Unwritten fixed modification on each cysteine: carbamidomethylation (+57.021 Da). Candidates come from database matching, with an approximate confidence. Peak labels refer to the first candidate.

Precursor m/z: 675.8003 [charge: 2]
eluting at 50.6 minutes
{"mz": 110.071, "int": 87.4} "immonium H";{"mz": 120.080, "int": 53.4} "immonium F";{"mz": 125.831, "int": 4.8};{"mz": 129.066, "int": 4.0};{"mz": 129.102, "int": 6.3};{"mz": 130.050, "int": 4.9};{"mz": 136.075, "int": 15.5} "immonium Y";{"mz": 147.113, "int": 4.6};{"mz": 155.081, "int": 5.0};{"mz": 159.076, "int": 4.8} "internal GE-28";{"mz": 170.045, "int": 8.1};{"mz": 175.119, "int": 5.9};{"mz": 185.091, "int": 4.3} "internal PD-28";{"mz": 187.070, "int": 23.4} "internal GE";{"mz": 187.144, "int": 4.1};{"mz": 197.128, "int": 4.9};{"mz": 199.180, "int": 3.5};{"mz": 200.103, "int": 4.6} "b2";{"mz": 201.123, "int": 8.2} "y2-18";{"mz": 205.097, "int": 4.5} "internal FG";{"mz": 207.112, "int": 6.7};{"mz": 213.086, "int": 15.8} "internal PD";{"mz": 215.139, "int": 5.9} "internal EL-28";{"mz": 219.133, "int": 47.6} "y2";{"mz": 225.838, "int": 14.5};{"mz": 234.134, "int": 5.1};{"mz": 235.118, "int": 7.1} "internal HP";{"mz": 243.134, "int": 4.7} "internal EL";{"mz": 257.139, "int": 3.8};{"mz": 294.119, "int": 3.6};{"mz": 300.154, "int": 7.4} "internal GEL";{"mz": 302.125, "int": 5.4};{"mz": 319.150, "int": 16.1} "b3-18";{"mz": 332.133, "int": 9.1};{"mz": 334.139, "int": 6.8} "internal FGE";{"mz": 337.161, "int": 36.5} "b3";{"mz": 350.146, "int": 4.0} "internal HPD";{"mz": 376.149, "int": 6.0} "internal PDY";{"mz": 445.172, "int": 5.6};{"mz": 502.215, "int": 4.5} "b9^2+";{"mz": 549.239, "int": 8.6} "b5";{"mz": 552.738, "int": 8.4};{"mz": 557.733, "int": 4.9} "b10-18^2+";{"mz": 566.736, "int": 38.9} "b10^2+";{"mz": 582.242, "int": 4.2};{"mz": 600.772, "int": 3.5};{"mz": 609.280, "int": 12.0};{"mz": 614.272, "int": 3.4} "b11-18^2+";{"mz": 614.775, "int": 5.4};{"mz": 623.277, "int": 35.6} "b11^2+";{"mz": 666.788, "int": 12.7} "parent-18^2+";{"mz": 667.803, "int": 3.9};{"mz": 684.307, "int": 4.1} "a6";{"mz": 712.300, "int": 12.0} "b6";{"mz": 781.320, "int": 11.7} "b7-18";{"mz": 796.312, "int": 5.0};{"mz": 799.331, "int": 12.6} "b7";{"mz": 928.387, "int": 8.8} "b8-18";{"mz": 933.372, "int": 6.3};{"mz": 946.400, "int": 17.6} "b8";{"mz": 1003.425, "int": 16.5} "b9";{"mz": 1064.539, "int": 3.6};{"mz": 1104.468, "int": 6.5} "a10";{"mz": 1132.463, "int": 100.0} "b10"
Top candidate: AQHPDYSFGELS
Assignment confidence: 99%
Mods: none; Elemental formula: C60H83N15O21; Calculated mass: 1349.5888 Da; Matched intensity: 80%; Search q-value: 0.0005; Protein's organism: Homo sapiens; Neutral mass: 1349.586 Da; Residues the ladder does not order: A1-Q2, P4-D5

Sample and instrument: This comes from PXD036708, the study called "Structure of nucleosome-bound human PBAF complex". The specimen is from Homo sapiens. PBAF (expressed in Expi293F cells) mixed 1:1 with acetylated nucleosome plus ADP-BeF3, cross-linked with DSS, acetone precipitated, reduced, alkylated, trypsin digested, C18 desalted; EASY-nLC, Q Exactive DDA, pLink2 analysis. Proteins were proteolysed with trypsin. Instrument: Q Exactive; fragmentation: HCD.